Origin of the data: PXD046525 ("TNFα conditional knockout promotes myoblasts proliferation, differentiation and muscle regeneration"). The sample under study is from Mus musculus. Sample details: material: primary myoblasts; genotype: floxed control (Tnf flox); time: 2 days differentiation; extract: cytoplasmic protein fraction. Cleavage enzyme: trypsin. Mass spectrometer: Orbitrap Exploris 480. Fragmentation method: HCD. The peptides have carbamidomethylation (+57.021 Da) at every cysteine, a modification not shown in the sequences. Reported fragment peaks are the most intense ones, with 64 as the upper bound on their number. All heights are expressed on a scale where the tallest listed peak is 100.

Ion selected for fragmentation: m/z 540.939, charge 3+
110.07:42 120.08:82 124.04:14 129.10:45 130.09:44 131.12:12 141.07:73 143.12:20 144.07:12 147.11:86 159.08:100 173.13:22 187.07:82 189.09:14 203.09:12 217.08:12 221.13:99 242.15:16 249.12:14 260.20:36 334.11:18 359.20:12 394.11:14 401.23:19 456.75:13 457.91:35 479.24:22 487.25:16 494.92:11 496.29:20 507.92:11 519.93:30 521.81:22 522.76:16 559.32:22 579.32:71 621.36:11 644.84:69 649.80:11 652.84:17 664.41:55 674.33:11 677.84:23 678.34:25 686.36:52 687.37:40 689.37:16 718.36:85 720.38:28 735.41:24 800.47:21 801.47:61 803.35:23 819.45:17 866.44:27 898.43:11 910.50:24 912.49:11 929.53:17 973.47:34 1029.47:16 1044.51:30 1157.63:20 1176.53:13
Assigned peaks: {"147.11": "y1 +K", "674.33": "y5", "973.47": "y8 +GLE", "1044.51": "y9 +A", "522.76": "y9++", "249.12": "b2 +TF", "129.10": "y1-H2O", "130.09": "y1-NH3", "677.84": "y12-H2O++", "221.13": "a2", "242.15": "internal-IAG", "110.07": "H immonium", "120.08": "F immonium", "678.34": "y12-H2O++ isotope"}
Peptide matches:
1) TFQSIAGLEENFHK	90%
PTMs: none; Theoretical neutral mass: 1619.7944 Da; Explained intensity: 29%; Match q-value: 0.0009; Residues whose order the peaks leave open: T1-F2, Q3-I5, G7-E9, E10-H13